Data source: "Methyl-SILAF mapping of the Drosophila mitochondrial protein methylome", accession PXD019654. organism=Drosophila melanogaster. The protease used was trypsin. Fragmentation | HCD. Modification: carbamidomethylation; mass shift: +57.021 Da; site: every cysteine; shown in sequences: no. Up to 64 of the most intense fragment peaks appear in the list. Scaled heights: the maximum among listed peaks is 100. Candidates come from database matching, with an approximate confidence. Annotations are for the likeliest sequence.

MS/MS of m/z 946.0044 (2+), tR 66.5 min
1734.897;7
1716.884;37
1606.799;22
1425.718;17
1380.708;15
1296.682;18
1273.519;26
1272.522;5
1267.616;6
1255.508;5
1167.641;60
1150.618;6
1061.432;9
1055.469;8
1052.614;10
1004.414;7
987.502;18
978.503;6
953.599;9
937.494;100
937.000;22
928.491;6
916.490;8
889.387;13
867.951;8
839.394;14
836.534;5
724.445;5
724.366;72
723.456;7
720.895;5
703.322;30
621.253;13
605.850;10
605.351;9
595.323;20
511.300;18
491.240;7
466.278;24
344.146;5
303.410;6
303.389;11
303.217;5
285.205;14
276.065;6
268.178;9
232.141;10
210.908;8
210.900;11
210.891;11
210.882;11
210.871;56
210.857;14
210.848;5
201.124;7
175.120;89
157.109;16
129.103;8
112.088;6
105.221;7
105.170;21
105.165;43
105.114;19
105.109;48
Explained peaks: 175.120 y1+, 303.217 y2+, 466.278 y3+, 595.323 y4+, 724.366 y5+, 839.394 y6+, 1055.469 y8+, 1267.616 y10+, 1380.708 y11+, 1606.799 y13+, 1734.897 y14+, 867.951 y14++, 285.205 b2+, 511.300 b4+, 723.456 b6+, 836.534 b7+, 1052.614 b9+, 1167.641 b10+, 1296.682 b11+, 1425.718 b12+, 1716.884 b14+, 157.109 y1-H2O+, 268.178 b2-NH3+, 1150.618 b10-NH3+, 937.000 precursor-H2O++, 937.494 precursor-NH3++, 201.124 internal-IS, 112.088 imm R-NH3
What it could be:
#1 RKPEIVISEDEEYKR, secure
Mods: none | Chemical formula: C82H135N23O28 | Calculated monoisotopic mass: 1889.9847 Da | Error: +5.1 ppm | Explained intensity: 57% | Source protein: Acetyl-CoA acetyltransferase 1, isoform A (Acat1, Q9W3N9) | Protein positions: 227-241 | Organism: Drosophila melanogaster | Neutral mass: 1889.994 Da | Residues whose order the peaks leave open: P3-E4, S8-E9